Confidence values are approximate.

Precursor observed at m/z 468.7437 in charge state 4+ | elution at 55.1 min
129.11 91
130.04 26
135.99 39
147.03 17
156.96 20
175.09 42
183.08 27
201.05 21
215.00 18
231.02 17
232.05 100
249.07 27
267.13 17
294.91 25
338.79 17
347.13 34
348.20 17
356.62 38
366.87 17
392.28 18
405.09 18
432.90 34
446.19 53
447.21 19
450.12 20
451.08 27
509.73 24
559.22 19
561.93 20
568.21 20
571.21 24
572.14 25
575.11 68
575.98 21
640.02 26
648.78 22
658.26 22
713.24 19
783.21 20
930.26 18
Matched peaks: y(1) (175.09); y(2) (232.05); y(3) (347.13); y(4) (446.19); y(5) (575.11); y(6)++ (356.62); y(7) (783.21); y(7)++ (392.28); y(8) (930.26); y(11)++ (648.78); y(11)+++ (432.90); y(1)-H2O (156.96); y(2)-NH3 (215.00); b(4)-NH3 (559.22); b(5) or y(12)++ (713.24); immonium Y (135.99); y(4) iso1 (447.21); y(5) iso1 (575.98)
Plausible peptides:
- (+43.01)-KYLKHQTFAHEVDGR: 50%
- KYLK(+43.01)HQTFAHEVDGR: 35%
- other: 15%
These differ only in where the modification sits.
Precursor neutral mass: 1870.946 Da

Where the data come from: Sample: Homo sapiens. Protein cleavage by trypsin. Tandem mass spectra were obtained on Orbitrap Fusion Lumos. Fragment m/z values are accurate only to about 0.5.